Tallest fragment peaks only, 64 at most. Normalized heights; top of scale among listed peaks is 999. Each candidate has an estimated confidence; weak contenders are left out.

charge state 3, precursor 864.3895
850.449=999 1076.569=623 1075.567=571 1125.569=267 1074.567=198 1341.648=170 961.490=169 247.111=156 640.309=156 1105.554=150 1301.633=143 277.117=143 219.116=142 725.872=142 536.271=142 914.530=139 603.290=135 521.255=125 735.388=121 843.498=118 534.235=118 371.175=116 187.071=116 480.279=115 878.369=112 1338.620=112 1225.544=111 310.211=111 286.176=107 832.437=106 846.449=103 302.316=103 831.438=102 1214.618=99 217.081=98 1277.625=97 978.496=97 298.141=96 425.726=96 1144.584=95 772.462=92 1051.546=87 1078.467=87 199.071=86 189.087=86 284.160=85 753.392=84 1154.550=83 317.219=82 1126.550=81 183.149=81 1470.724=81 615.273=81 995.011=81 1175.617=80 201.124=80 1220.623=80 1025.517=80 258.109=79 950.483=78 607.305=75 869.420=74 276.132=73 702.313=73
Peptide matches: {"M[Oxidation]VTMDGLNWGESEFQPLC[Carbamidomethyl]YGLK": 0.85, "MVTM[Oxidation]DGLNWGESEFQPLC[Carbamidomethyl]YGLK": 0.05}
These differ only in where the modification sits.
Theoretical neutral mass: 2590.1542 Da; Error: -2.9 ppm; Bonds covered: 10 of 21; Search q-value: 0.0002; Source protein: Elongation factor 1 beta/ guanine nucleotide exchange domain protein/ translation elongation factor (QR46_4195, A0A132NPA1); Location: 164-185; Organism: Giardia duodenalis
Annotated peaks (best match):
850.449=999 [y7] 1076.569=623 [?] 1075.567=571 [?] 1125.569=267 [y9] 1074.567=198 [?] 1341.648=170 [y11] 961.490=169 [?] 247.111=156 [b2] 640.309=156 [y5] 1105.554=150 [?] 1301.633=143 [?] 277.117=143 [?] 219.116=142 [a2] 725.872=142 [?] 536.271=142 [?] 914.530=139 [?] 603.290=135 [?] 521.255=125 [?] 735.388=121 [?] 843.498=118 [?] 534.235=118 [int. PLC[Carbamidomethyl]Y] 371.175=116 [int. PLC[Carbamidomethyl]] 187.071=116 [?] 480.279=115 [y4] 878.369=112 [b8] 1338.620=112 [?] 1225.544=111 [?] 310.211=111 [?] 286.176=107 [?] 832.437=106 [?] 846.449=103 [?] 302.316=103 [?] 831.438=102 [?] 1214.618=99 [?] 217.081=98 [?] 1277.625=97 [?] 978.496=97 [y8] 298.141=96 [?] 425.726=96 [y7^2] 1144.584=95 [?] 772.462=92 [?] 1051.546=87 [?] 1078.467=87 [?] 199.071=86 [?] 189.087=86 [?] 284.160=85 [b3-64] 753.392=84 [y6] 1154.550=83 [?] 317.219=82 [y3] 1126.550=81 [?] 183.149=81 [?] 1470.724=81 [?] 615.273=81 [?] 995.011=81 [?] 1175.617=80 [?] 201.124=80 [?] 1220.623=80 [?] 1025.517=80 [?] 258.109=79 [?] 950.483=78 [?] 607.305=75 [?] 869.420=74 [?] 276.132=73 [?] 702.313=73 [?]

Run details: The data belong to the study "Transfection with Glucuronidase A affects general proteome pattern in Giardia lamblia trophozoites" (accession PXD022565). Sample: Giardia duodenalis assemblage B. Protein cleavage by trypsin. Acquired on Q Exactive HF with HCD.